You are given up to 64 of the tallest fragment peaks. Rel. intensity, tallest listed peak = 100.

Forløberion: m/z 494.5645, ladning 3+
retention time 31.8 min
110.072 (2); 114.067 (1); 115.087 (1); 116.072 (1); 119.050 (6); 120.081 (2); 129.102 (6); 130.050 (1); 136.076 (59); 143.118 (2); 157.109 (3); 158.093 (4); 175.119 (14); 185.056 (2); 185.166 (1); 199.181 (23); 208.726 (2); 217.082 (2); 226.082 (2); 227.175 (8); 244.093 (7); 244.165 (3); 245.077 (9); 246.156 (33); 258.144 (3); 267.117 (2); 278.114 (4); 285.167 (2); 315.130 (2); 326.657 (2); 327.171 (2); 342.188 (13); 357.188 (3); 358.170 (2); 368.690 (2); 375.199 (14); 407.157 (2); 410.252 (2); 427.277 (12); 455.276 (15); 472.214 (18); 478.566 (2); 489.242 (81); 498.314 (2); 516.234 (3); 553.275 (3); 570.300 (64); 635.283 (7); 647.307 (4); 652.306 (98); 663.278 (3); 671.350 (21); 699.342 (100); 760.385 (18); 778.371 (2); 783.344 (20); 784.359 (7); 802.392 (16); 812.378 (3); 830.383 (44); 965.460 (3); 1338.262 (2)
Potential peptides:
  RQGLDEMYNEAR, probability 99%
Modified residues: none | Intensity explained: 85% | Bonds covered: 10 of 11 | Protein match: RUN and FYVE domain-containing protein 2 (RUFY2, Q8WXA3) | Position in protein: 291-302 | Precursor neutral mass: 1480.672 Da | Residues the ladder does not order: R1-Q2
Matched peaks: y1 175.12, y2 246.16, y3 375.20, y4 489.24, y5 652.31, y5^2 326.66, y6 783.34, b2 285.17, b3 342.19, b4 455.28, b5 570.30, b6 699.34, b7 830.38, y1-H2O 157.11, y1-NH3 158.09, y3-H2O 357.19, y3-NH3 358.17, y4-NH3 472.21, y5-NH3 635.28, b5-NH3 553.28, b7-H2O 812.38, a4 427.28, a6 671.35, a7 802.39, int. DE-CO 217.08, int. NE-H2O 226.08, int. NE 244.09, int. DE 245.08, int. YN 278.11, int. NEA 315.13, int. YNE 407.16, imm Y 136.08

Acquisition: The biological source of the sample is Homo sapiens. Fragmentation mode: HCD.